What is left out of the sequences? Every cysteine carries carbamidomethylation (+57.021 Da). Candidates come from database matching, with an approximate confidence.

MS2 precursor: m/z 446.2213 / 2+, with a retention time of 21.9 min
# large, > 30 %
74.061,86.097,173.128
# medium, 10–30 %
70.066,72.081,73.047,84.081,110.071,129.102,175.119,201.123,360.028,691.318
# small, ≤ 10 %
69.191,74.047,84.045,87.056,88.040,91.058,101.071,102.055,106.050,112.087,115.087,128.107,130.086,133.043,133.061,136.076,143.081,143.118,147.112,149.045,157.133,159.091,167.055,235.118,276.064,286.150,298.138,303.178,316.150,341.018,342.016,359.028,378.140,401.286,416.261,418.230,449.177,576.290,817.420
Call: SLDCLQR, 99%
Theoretical neutral mass: 890.4280 Da
Error: +0.1 ppm
Share of listed intensity explained: 51%
From protein: Quinone oxidoreductase 1 (qorA, P28304)
Neutral mass: 890.428 Da
Peak assignments:
175.119	y1 +R
303.178	y2 +Q
416.261	y3 +L
576.290	y4 +C
691.318	y5 +D
201.123	b2 +SL
316.150	b3 +D
286.150	y2-NH3
298.138	b3-H2O
173.128	a2
276.064	DC internal
84.045	Q-NH3 immonium
86.097	L/I immonium
88.040	D immonium
101.071	Q immonium
112.087	R-NH3 immonium
133.043	C(cam) immonium

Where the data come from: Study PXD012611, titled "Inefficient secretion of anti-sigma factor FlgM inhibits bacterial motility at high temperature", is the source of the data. The sample comes from Escherichia coli. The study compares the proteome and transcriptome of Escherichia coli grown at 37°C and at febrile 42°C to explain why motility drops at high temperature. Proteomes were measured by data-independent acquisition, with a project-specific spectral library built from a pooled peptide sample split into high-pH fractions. Recorded for this sample: run type: fraction series; material: cells; pool: peptides of all growth temperatures (37°C and 42°C); extract: high pH reversed-phase peptide fraction. Enzymatic digestion was performed using trypsin. The mass spectrometer was Q Exactive.